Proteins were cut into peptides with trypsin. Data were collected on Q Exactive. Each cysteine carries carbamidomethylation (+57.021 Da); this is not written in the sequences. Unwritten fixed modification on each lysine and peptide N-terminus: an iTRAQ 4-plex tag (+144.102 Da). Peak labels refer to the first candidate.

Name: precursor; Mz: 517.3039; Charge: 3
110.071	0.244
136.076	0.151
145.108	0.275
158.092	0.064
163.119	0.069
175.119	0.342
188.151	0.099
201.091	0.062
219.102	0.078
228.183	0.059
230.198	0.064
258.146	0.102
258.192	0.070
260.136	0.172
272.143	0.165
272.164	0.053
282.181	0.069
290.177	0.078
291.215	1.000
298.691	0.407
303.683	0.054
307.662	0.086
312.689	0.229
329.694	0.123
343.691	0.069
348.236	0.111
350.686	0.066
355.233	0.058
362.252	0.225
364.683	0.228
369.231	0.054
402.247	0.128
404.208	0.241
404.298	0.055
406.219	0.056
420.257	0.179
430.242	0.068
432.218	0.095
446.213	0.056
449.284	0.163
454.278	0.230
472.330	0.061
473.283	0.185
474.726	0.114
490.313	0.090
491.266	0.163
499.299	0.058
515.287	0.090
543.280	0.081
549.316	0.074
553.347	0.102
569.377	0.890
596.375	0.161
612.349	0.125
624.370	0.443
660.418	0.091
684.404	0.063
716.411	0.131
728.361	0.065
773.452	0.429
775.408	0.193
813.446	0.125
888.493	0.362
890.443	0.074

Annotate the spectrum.
175.119: y1 +R, 569.377: y5, 684.404: y6 +D, 813.446: y7 +E, 624.370: b4, 312.689: b4^2+, 369.231: b5^2+ +I, 491.266: b7^2+ +ED, 158.092: y1-17, 303.683: b4-18^2+, 596.375: a4, 282.181: int PAL, 110.071: imm(H), 145.108: tag ion

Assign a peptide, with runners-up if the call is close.
RVSHIEDPALIR
Posterior probability: 0.99
Close rivals: none close

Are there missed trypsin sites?
1 missed: after R1.

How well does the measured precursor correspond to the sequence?
Calculated m/z 517.3025 implies an error of +2.6 ppm.

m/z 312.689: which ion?
For m/z 312.689, the assignment is b4^2+: the first 4 residues (RVSH), charge 2+.